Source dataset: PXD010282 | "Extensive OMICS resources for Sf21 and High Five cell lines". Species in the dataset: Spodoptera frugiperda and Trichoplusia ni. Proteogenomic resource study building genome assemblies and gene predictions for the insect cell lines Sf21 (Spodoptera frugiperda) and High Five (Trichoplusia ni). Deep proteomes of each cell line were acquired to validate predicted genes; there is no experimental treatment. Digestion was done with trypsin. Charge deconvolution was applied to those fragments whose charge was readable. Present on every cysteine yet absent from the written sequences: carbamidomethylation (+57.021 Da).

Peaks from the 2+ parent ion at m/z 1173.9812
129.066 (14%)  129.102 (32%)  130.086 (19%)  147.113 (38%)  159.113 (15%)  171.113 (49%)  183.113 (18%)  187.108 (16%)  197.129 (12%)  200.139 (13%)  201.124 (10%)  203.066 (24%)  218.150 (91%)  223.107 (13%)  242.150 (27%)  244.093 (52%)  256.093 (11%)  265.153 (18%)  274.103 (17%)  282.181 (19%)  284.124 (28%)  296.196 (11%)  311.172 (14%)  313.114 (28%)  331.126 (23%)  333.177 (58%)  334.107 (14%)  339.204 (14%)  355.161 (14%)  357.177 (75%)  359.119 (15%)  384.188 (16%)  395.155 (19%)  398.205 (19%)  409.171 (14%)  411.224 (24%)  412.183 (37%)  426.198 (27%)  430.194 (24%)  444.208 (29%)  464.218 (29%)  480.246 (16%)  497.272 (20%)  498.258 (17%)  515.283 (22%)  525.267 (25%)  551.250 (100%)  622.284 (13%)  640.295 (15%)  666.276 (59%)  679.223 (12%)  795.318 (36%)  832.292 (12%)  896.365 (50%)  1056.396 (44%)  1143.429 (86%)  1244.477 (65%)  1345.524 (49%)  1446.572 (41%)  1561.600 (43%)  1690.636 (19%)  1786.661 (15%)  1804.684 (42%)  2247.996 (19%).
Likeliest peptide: LGADSVNEDTTTSCTEDSMDAK (near certain, 99%)
Modified residues: only the fixed ones; Chemical formula: C90H147N25O44S2; Calculated mass: 2345.9475 Da; Mass error: +0.1 ppm; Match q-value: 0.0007; Residues the ladder does not order: L1-G2
Ions assigned: {"147.113": "y1", "218.150": "y2", "333.177": "y3", "464.218": "y4", "551.250": "y5", "666.276": "y6", "795.318": "y7", "896.365": "y8", "1056.396": "y9", "1143.429": "y10", "1244.477": "y11", "1345.524": "y12", "1446.572": "y13", "1561.600": "y14", "1690.636": "y15", "1804.684": "y16", "171.113": "b2", "242.150": "b3", "357.177": "b4", "444.208": "b5", "129.102": "y1-H2O", "130.086": "y1-NH3", "200.139": "y2-H2O", "201.124": "y2-NH3", "1786.661": "y16-H2O", "426.198": "b5-H2O", "525.267": "b6-H2O", "640.295": "b7-NH3", "129.066": "internal GA", "159.113": "internal SV-CO", "187.108": "internal SV", "203.066": "internal DS", "244.093": "internal NE", "256.093": "internal ADS-H2O", "274.103": "internal ADS", "331.126": "internal GADS", "334.107": "internal DSM", "359.119": "internal NED", "430.194": "internal SVNE"}